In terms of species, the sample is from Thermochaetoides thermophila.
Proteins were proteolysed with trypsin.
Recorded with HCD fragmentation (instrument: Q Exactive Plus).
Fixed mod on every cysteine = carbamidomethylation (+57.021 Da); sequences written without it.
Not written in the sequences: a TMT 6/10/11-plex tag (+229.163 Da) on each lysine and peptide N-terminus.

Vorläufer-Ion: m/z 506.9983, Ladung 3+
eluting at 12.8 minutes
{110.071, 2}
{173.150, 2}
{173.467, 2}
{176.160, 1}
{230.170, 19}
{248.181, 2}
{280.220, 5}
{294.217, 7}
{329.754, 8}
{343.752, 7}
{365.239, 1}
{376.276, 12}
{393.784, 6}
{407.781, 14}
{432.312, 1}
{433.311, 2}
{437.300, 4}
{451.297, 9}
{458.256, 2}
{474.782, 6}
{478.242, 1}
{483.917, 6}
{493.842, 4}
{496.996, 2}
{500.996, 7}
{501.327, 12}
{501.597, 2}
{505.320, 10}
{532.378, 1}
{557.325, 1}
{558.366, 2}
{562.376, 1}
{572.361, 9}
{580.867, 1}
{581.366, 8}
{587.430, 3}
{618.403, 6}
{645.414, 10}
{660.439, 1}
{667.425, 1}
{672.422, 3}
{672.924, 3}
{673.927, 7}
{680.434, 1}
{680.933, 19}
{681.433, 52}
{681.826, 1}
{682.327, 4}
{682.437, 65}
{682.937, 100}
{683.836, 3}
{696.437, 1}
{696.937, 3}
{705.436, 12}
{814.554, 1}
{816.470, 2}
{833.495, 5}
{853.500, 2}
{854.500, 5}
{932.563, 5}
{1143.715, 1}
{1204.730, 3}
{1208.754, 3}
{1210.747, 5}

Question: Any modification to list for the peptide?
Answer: Nope.

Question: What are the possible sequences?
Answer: KVQSLEK [0.99]

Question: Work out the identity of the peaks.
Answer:
376.276,y1
505.320,y2
618.403,y3
705.436,y4
833.495,y5
932.563,y6
587.430,b1
294.217,b1^2
343.752,b2^2
814.554,b3
407.781,b3^2
451.297,b4^2
1143.715,b6
572.361,b6^2
816.470,y5-NH3
500.996,precursor-H2O^3
501.327,precursor-NH3^3
230.170,tag ion

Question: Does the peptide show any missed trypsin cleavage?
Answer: 1 (after K1).

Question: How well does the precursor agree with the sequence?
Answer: -1.2 ppm, based on a calculated m/z of 506.9989.

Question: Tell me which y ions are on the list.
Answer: y1, y2, y3, y4, y5 and y6.